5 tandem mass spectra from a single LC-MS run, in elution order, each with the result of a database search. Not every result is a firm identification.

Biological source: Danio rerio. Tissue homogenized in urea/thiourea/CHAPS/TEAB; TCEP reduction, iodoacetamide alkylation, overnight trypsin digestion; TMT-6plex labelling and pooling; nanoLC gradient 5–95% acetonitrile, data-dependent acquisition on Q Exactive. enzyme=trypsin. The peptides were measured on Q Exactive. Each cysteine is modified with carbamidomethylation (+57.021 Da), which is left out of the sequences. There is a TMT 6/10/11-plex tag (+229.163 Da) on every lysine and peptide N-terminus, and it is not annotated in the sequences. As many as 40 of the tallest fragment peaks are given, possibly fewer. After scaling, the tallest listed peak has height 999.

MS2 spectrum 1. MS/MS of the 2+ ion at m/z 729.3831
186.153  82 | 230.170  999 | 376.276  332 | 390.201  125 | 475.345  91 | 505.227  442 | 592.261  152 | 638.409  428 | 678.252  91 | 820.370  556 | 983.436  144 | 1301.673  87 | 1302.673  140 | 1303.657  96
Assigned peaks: 230.17 whole tag; 376.28 y1; 475.35 y2; 638.41 y3; 820.37 b5; 983.44 b6
Best match: DSMEQYVK
Conf.: 65%

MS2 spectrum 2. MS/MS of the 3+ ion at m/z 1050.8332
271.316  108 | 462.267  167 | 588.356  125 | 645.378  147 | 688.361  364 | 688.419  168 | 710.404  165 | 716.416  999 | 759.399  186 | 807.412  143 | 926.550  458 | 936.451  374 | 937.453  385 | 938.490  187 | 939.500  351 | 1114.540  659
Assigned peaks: 462.27 y4; 588.36 b4; 645.38 b5; 688.36 y6; 688.42 a6; 716.42 b6; 759.40 y7; 926.55 b8; 1114.54 y10
Best match: SLGTGAPIIESPYGDGCMPEEAPESISR picked at isotope +1
Conf.: 90%
Monoisotopic mass: 3148.4896 Da
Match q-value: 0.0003
Protein: Cleavage stimulation factor subunit 2 isoform X1 (cstf2, A0A0R4I9I2)
Protein positions: 111-138

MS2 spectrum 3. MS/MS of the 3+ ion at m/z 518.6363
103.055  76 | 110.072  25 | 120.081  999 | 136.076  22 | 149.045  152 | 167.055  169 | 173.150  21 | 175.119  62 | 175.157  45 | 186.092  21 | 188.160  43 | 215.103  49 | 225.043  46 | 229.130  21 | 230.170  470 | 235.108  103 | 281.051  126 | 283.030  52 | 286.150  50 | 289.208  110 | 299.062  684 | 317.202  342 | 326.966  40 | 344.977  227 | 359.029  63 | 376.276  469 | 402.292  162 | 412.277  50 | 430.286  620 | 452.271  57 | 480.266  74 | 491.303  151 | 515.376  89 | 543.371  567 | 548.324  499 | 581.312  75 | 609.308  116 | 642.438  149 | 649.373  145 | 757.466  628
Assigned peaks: 120.08 immonium F; 215.10 VD internal; 230.17 whole tag; 289.21 a1; 317.20 b1; 376.28 y1; 402.29 a2; 412.28 b2-H2O; 430.29 b2; 491.30 y2; 515.38 a3; 543.37 b3; 548.32 y3; 642.44 b4; 649.37 y4; 757.47 b5
Best match: SIIVDFTGDK picked at isotope +1
Conf.: 99%
Monoisotopic mass: 1551.8914 Da
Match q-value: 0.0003
Protein: Nucleolin (ncl, F1R6L6)
Protein positions: 443-452

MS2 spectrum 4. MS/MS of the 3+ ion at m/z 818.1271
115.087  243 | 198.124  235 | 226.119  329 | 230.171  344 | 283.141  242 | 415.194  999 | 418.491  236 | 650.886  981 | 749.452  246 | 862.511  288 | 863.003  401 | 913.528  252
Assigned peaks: 198.12 PQ-CO internal; 226.12 PQ internal; 230.17 whole tag; 283.14 PQG internal; 415.19 y4; 650.89 b8(2+); 863.00 b12(2+); 913.53 b13(2+)
Best match: DSAINNVKPVLDTVLPQGN
Conf.: 60%

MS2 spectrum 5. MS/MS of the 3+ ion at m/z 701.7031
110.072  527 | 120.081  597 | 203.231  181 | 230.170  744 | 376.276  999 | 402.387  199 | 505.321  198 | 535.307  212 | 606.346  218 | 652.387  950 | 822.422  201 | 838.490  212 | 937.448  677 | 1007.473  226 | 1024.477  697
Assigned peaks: 120.08 immonium F; 230.17 whole tag; 376.28 y1; 505.32 y2; 535.31 b3; 606.35 b4; 652.39 y3; 822.42 b6; 838.49 y5; 937.45 b7; 1024.48 b8
Best match: AFSASEDSLQSVFEK
Conf.: 99%
Monoisotopic mass: 2102.0937 Da
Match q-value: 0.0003
Protein: Nucleolin (ncl, F1R6L6)
Protein positions: 473-487